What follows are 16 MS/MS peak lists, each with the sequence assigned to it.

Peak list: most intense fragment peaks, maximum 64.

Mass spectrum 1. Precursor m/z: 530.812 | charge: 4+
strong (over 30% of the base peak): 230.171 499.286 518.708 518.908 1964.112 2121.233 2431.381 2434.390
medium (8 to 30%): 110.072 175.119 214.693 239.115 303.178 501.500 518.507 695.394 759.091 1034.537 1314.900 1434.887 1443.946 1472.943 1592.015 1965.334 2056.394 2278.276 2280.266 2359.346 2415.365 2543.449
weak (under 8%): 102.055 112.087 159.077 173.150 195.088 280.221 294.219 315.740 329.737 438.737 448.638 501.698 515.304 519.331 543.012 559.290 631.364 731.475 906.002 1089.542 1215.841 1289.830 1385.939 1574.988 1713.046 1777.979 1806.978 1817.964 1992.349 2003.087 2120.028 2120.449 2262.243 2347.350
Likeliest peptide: [TMT6plex]-IK[TMT6plex]QESSEEAQK[TMT6plex]R (prob. 90%)
Fragment assignments: cleaved tag at 230.171; y1 at 175.119; b8^2 at 695.394; R-NH3 immonium at 112.087; E immonium at 102.055; y4 at 731.475; y11 at 1777.979

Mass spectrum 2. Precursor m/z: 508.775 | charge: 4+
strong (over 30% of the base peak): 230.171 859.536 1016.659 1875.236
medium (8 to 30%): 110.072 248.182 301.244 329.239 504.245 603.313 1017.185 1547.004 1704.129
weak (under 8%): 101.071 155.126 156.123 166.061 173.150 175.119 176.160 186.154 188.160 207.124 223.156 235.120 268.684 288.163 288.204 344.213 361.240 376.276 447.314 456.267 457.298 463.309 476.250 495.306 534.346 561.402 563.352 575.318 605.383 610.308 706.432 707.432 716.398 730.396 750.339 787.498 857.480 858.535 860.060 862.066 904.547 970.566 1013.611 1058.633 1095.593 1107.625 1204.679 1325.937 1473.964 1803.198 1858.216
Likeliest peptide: [TMT6plex]-VPHLIDHQISSGENTR (prob. 90%)
Fragment assignments: cleaved tag at 230.171; H immonium at 110.072; b1 at 329.239; a1 at 301.244; y1 at 175.119; b3 at 563.352; b6 at 904.547; y7 at 750.339; Q immonium at 101.071

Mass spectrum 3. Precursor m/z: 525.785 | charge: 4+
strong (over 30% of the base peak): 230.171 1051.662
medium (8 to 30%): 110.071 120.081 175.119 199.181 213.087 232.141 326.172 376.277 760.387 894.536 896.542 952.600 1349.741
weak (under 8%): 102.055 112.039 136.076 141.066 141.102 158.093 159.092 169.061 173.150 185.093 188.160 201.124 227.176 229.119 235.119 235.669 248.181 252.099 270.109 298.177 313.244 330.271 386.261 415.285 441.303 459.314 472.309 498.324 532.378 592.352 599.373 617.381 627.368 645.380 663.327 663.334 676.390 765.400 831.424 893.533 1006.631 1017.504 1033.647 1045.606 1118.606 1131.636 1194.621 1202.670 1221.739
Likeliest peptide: [Acetyl]-SGTK[TMT6plex]PDILWAPHHVDR (prob. 90%)
Fragment assignments: cleaved tag at 230.171; y6 at 760.387; y1 at 175.119; H immonium at 110.071; y7 at 831.424; y8 at 1017.504; a1 at 102.055; b3-H2O at 270.109; b2-H2O at 169.061; W immonium at 159.092; y5 at 663.334; b4-H2O at 627.368; y1-NH3 at 158.093; b4 at 645.380; a4 at 617.381

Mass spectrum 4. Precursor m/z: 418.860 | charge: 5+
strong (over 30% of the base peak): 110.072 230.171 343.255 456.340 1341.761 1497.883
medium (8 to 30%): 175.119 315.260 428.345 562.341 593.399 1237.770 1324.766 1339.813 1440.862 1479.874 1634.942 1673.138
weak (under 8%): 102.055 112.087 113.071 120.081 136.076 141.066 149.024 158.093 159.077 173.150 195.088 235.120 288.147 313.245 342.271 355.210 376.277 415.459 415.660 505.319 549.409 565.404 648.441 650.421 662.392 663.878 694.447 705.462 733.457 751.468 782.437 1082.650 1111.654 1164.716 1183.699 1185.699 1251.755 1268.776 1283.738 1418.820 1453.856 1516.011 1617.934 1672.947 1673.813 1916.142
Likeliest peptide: [TMT6plex]-IIHGTASYK[TMT6plex]K[TMT6plex]ER (prob. 99%)
Fragment assignments: H immonium at 110.072; b2 at 456.340; y9 at 1497.883; b1 at 343.255; cleaved tag at 230.171; b3 at 593.399; a1 at 315.260; y1 at 175.119; y10 at 1634.942; y9-H2O at 1479.874; y8 at 1440.862; y7 at 1339.813; a2 at 428.345; Y immonium at 136.076; a3 at 565.404; internal GT at 159.077; b4 at 650.421; y6-NH3 at 1251.755; internal HG at 195.088; b5-H2O at 733.457; y6 at 1268.776; E immonium at 102.055; b5 at 751.468; parent-NH3^5 at 415.459; y5-NH3 at 1164.716; y1-NH3 at 158.093; parent-NH3^5 isotope at 415.660; R-NH3 immonium at 112.087; internal GT-H2O at 141.066

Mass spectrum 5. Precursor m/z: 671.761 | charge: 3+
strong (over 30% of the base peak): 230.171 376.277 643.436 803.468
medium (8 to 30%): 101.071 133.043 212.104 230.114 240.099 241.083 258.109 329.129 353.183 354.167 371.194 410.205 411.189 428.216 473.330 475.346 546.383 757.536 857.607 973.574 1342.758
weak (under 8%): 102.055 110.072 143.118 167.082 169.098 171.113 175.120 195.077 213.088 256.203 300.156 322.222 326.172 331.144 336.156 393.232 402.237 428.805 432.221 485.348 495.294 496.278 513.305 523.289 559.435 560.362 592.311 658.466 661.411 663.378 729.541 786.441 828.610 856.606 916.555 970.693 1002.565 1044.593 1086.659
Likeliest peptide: [TMT6plex]-K[TMT6plex]AVVLPGGTATSPK[TMT6plex] (prob. 99%)
Fragment assignments: y1 at 376.277; cleaved tag at 230.171; b3 at 757.536; y2 at 473.330; b4^2 at 428.805; a3 at 729.541; b2 at 658.466; a4 at 828.610; b4 at 856.606; y9 at 1044.593; b5^2 at 485.348; y3 at 560.362; y4 at 661.411; a1 at 559.435

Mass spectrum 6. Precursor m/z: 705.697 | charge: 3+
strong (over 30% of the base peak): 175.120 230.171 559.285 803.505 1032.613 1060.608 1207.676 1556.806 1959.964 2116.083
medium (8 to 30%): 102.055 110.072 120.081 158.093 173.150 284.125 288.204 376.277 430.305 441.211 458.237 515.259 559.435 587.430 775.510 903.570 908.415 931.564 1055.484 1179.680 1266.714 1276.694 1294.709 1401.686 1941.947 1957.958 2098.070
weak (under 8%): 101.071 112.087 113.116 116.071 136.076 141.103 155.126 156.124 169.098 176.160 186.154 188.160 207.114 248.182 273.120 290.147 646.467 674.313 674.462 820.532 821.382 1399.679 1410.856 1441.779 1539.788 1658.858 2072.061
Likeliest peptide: [TMT6plex]-K[TMT6plex]SEQEFSFDTPADR (prob. 99%)
Fragment assignments: y1 at 175.120; cleaved tag at 230.171; y5 at 559.285; b5 at 1060.608; b9 at 1556.806; a5 at 1032.613; b6 at 1207.676; b3 at 803.505; b4 at 931.564; b7 at 1294.709; a3 at 775.510; F immonium at 120.081; y4 at 458.237; a4 at 903.570; a6 at 1179.680; b7-H2O at 1276.694; y8 at 908.415; y4-NH3 at 441.211; a1 at 559.435; y9 at 1055.484; internal PAD at 284.125; b1 at 587.430; y1-NH3 at 158.093; a7 at 1266.714; E immonium at 102.055; R-NH3 immonium at 112.087; internal PA at 169.098; a2 at 646.467; b9-NH3 at 1539.788; y6 at 674.313; internal PA-CO at 141.103; y2-NH3 at 273.120; b8 at 1441.779; b2 at 674.462; y7 at 821.382; y2 at 290.147; Q immonium at 101.071

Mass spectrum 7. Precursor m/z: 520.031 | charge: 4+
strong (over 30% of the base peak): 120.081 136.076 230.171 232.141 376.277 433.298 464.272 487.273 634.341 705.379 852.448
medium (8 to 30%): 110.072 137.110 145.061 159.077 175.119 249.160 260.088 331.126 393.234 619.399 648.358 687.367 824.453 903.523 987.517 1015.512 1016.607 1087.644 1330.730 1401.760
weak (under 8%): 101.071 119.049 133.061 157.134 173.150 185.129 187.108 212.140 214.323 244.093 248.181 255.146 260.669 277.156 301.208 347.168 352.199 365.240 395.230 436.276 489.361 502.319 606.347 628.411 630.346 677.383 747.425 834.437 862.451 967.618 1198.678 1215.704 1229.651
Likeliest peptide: [TMT6plex]-YAPSGFYIASGDVSGK[TMT6plex] (prob. 99%)
Fragment assignments: Y immonium at 136.076; y2 at 433.298; F immonium at 120.081; cleaved tag at 230.171; b6 at 852.448; y1 at 376.277; b5 at 705.379; b2 at 464.272; b7 at 1015.512; a6 at 824.453; b1 at 393.234; internal SGD at 260.088; internal ASGD at 331.126; internal YI-CO at 249.160; b4 at 648.358; internal SG at 145.061; internal AS at 159.077; a7 at 987.517; b5-H2O at 687.367; y4 at 619.399; internal VS at 187.108; internal IA at 185.129; y3-H2O at 502.319; internal IA-CO at 157.134; b4-H2O at 630.346; internal YI at 277.156; a2 at 436.276; y3^2 at 260.669; a5 at 677.383; a1 at 365.240; b6-H2O at 834.437

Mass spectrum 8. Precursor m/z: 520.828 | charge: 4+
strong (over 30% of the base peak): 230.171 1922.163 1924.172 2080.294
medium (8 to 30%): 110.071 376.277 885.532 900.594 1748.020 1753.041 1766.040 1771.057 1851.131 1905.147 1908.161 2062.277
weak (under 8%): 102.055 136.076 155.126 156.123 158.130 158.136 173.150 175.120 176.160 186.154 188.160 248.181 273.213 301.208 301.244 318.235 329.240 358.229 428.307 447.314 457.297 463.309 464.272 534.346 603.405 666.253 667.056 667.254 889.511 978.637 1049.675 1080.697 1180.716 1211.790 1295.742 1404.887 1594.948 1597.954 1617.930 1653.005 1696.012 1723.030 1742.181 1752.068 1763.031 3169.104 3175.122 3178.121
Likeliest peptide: [TMT6plex]-VVK[TMT6plex]DMATGK[TMT6plex]SK[TMT6plex] (prob. 90%)
Fragment assignments: parent at 2080.294; cleaved tag at 230.171; b4 at 900.594; y1 at 376.277; y7 at 1180.716; b1 at 329.240; a1 at 301.244; y10 at 1752.068; y2 at 463.309; b2 at 428.307; y6 at 1049.675; y9 at 1653.005; y8 at 1295.742; y5 at 978.637

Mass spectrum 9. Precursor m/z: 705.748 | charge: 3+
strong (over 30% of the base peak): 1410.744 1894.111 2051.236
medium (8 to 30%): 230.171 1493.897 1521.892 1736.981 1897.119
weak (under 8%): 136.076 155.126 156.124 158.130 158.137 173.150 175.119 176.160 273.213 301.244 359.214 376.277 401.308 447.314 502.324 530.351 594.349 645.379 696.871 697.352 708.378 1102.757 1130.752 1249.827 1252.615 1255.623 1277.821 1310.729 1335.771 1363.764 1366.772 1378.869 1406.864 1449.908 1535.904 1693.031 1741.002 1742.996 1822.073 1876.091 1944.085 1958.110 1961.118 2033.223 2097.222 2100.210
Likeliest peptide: [TMT6plex]-EK[TMT6plex]GK[TMT6plex]FEDM[Oxidation]AK[TMT6plex] (prob. 90%)
Fragment assignments: cleaved tag at 230.171; b7 at 1521.892; a7 at 1493.897; y3-CH4SO at 530.351; a5 at 1249.827; y2 at 447.314; y1 at 376.277; b6 at 1406.864; a6 at 1378.869; b4 at 1130.752; y4-CH4SO at 645.379; b1 at 359.214; a4 at 1102.757; b5 at 1277.821; y9-CH4SO at 1693.031; y3 at 594.349; y8-CH4SO at 1335.771

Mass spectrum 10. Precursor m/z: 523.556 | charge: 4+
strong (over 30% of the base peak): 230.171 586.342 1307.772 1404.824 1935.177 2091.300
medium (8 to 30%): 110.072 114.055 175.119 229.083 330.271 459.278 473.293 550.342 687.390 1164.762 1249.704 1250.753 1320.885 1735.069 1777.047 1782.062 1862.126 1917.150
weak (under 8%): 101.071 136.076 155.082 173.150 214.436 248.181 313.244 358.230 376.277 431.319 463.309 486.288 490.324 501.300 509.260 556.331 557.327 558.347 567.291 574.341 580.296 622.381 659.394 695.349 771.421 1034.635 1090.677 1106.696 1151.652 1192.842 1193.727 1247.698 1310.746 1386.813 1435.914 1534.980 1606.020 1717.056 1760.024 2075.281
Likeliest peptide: [Acetyl]-ADK[TMT6plex]TPGGSQK[TMT6plex]ASSK[TMT6plex] (prob. 99%)
Fragment assignments: cleaved tag at 230.171; y10 at 1404.824; y9 at 1307.772; b3 at 586.342; b1 at 114.055; y8 at 1250.753; b2 at 229.083; b4 at 687.390; y3 at 550.342; y1 at 376.277; y2 at 463.309; a4 at 659.394; a3 at 558.347; internal DK[TMT6plex]T-H2O at 556.331; y6 at 1106.696; internal DK[TMT6plex]T at 574.341; y7 at 1193.727; y10-H2O at 1386.813; Q immonium at 101.071

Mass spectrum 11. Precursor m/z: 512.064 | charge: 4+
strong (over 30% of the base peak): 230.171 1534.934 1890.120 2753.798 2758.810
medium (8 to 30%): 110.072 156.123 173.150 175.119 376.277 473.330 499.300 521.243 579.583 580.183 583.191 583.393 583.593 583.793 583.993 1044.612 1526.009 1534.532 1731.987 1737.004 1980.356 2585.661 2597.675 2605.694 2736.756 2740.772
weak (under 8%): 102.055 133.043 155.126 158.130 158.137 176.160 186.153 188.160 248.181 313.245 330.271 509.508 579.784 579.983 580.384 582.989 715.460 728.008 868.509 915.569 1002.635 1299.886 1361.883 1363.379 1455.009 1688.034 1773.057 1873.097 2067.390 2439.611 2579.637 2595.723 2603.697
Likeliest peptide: [TMT6plex]-EAQK[TMT6plex]ELQEK[TMT6plex]VR (prob. 90%)
Fragment assignments: cleaved tag at 230.171; y1 at 175.119; b5 at 1044.612; b4 at 915.569; E immonium at 102.055

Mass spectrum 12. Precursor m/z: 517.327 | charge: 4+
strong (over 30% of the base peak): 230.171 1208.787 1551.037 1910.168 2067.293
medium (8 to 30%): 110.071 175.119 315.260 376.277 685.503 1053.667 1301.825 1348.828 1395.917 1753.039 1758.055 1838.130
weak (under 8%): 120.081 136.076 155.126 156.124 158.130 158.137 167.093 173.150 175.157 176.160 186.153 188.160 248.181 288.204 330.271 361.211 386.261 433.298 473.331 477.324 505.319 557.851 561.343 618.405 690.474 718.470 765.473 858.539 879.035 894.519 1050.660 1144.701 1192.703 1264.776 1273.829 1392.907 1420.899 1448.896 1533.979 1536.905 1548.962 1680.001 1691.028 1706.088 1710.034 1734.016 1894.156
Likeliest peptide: [TMT6plex]-MK[TMT6plex]PK[TMT6plex]EFLEK[TMT6plex] (prob. 90%)
Fragment assignments: cleaved tag at 230.171; y1 at 376.277; y7 at 1348.828; b5 at 1301.825; y2 at 505.319; F immonium at 120.081; a2 at 690.474; b2 at 718.470; b1 at 361.211; a6 at 1420.899; y4 at 765.473; y3 at 618.405; b8 at 1691.028; b6 at 1448.896; a5 at 1273.829; y8 at 1706.088; y5 at 894.519

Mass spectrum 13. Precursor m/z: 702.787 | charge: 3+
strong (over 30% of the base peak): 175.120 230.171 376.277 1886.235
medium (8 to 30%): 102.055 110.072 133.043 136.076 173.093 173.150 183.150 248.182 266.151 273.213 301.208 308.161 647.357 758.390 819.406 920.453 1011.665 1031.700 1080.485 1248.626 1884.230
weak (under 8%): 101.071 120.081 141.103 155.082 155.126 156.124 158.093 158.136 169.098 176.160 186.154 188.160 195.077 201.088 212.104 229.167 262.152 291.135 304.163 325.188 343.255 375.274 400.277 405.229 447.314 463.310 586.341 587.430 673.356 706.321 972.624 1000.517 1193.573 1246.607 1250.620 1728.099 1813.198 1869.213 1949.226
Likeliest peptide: [TMT6plex]-K[TMT6plex]LM[Oxidation]LDLNK[TMT6plex]AK[TMT6plex] (prob. 90%)
Fragment assignments: cleaved tag at 230.171; y1 at 376.277; y5 at 1031.700; b5-CH4SO at 1011.665; y2 at 447.314; b1 at 587.430

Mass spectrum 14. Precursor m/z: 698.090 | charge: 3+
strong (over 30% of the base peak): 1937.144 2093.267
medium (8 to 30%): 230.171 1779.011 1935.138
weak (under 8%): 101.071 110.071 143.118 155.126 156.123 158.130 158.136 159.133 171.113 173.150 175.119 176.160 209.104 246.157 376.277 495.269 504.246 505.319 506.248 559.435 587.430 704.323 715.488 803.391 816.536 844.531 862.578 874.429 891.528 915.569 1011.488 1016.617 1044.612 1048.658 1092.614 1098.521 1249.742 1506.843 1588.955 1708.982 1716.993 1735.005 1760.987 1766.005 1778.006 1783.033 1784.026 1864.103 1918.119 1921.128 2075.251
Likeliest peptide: [TMT6plex]-K[TMT6plex]QEAEWK[TMT6plex]EK[TMT6plex] (prob. 90%)
Fragment assignments: cleaved tag at 230.171; y4 at 1048.658; b5 at 1044.612; y1 at 376.277; b3 at 844.531; b8 at 1716.993; y2 at 505.319; b1 at 587.430; y3 at 862.578; Q immonium at 101.071; b4 at 915.569; a5 at 1016.617; a3 at 816.536; b2 at 715.488; a1 at 559.435

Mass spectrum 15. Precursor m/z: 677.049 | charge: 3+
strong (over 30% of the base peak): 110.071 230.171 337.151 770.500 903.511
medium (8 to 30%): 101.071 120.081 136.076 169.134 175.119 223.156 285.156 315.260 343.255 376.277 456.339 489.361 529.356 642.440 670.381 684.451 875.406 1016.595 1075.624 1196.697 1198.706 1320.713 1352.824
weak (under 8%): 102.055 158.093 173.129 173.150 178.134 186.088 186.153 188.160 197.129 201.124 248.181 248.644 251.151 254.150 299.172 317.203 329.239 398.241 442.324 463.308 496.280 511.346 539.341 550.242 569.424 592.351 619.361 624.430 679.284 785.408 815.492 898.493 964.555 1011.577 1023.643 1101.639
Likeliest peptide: [TMT6plex]-VLSLQIASIPVEC[Carbamidomethyl]SQR (prob. 99%)
Fragment assignments: cleaved tag at 230.171; b5 at 770.500; y7 at 875.406; y1 at 175.119; b3 at 529.356; b4 at 642.440; Q immonium at 101.071; b4-H2O at 624.430; y14-H2O^2 at 785.408; b2 at 442.324; b1 at 329.239; b3-H2O at 511.346; y1-NH3 at 158.093; y5 at 679.284; b8-H2O at 1023.643; y4 at 550.242; E immonium at 102.055

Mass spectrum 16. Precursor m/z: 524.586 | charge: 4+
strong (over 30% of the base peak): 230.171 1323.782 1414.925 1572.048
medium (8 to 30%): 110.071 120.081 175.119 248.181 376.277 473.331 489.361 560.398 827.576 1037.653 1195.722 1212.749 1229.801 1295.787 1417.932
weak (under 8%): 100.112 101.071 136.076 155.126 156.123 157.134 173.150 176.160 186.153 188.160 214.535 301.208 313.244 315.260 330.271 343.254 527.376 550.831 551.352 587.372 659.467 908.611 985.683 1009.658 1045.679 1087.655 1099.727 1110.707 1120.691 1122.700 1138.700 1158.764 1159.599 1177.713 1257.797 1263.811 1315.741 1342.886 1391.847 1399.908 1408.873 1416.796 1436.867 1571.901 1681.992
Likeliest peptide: [TMT6plex]-AIHK[TMT6plex]ETGQIVAIK[TMT6plex] (prob. 99%)
Fragment assignments: cleaved tag at 230.171; b8 at 1323.782; y1 at 376.277; a8 at 1295.787; y3 at 560.398; b7 at 1195.722; y2 at 489.361; H immonium at 110.071; b5 at 1037.653; b6 at 1138.700; y4 at 659.467; b6-H2O at 1120.691; b7-H2O at 1177.713; b4 at 908.611; Q immonium at 101.071; b1 at 301.208; a5 at 1009.658; b3 at 551.352; a9 at 1408.873; a6 at 1110.707; b9 at 1436.867

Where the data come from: The sample was obtained from Homo sapiens. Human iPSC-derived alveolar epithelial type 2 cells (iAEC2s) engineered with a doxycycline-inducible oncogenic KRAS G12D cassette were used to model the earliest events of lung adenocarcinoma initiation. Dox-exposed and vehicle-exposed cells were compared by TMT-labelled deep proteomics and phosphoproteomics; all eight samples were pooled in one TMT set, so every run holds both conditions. Digest: trypsin. MS/MS acquired on Q Exactive HF-X. Fragment m/z values are singly charged equivalents where a charge could be assigned, and as recorded otherwise.